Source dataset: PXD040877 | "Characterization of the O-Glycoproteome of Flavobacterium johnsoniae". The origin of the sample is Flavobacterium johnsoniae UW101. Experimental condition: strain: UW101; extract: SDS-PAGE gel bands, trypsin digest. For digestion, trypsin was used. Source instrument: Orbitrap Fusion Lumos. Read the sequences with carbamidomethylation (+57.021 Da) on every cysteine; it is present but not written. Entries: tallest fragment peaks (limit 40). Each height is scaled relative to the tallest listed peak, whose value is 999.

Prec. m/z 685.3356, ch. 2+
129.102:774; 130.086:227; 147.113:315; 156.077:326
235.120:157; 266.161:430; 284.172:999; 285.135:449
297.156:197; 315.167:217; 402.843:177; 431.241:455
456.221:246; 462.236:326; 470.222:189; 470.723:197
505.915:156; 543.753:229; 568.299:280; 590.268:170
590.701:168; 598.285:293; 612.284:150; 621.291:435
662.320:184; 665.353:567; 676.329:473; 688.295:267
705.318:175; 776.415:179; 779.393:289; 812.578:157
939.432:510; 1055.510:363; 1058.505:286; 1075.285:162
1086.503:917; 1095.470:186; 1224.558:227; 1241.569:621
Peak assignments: 147.113 -> y1, 284.172 -> y2, 431.241 -> y3, 568.299 -> y4, 665.353 -> y5, 779.393 -> y6, 1055.510 -> y8, 1241.569 -> y10, 621.291 -> y10²⁺, 315.167 -> b3, 462.236 -> b4, 705.318 -> b6, 939.432 -> b8, 470.222 -> b8²⁺, 1086.503 -> b9, 543.753 -> b9²⁺, 612.284 -> b10²⁺, 129.102 -> y1-H2O, 130.086 -> y1-NH3, 266.161 -> y2-H2O, 297.156 -> b3-H2O, 688.295 -> b6-NH3, 1058.505 -> a9, 676.329 -> parent-H2O²⁺, 235.120 -> PH internal, 285.135 -> HF internal, 470.723 -> b8²⁺+i
Assignment: KGEFENPHFHK
Confidence in the match: 99%
Molecular formula: C63H88N18O17
Mass error: -0.6 ppm
Bond coverage: 9 of 10
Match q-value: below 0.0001